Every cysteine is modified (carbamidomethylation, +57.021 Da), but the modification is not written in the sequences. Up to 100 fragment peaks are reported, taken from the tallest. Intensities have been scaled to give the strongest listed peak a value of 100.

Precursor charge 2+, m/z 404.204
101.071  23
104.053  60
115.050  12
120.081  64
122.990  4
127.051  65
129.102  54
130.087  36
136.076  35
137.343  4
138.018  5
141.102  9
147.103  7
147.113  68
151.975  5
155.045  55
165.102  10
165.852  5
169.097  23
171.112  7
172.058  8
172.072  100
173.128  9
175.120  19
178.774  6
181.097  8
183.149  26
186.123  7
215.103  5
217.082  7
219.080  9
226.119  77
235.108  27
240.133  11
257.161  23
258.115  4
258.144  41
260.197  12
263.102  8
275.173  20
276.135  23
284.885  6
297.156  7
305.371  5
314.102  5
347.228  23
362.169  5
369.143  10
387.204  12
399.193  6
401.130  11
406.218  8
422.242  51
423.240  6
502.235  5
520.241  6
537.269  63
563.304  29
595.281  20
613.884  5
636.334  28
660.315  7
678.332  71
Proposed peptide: GNVDFQK
Conf.: 0.98
Other candidates: none
Mods: none | Backbone bonds with an ion: 5 of 6 | Source protein: 4-hydroxy-tetrahydrodipicolinate synthase (dapA, A0AAP4DIR2) | Position in protein: 18-24 | Species: Bacillus amyloliquefaciens
Assigned peaks: imm. Q = 101.071, imm. F = 120.081, y1-18 = 129.102, y1-17 = 130.087, y1 = 147.113, b2-17 = 155.045, b2 = 172.072, y2-18 = 257.161, y2-17 = 258.144, y2 = 275.173, int VDF = 362.169, b4-17 = 369.143, y3 = 422.242, y4-17 = 520.241, y4 = 537.269, y5 = 636.334

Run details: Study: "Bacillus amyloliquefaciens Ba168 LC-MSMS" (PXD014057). Source organism: Bacillus amyloliquefaciens. Sample details: strain: Ba168 (CGMCC 6462); material: culture supernatant proteins; medium: inorganic nitrogen medium (glucose, ammonium sulfate); time: 72 h; extract: ammonium sulfate precipitate, tryptic digest. Protein digestion was performed with trypsin. Source instrument: Q Exactive.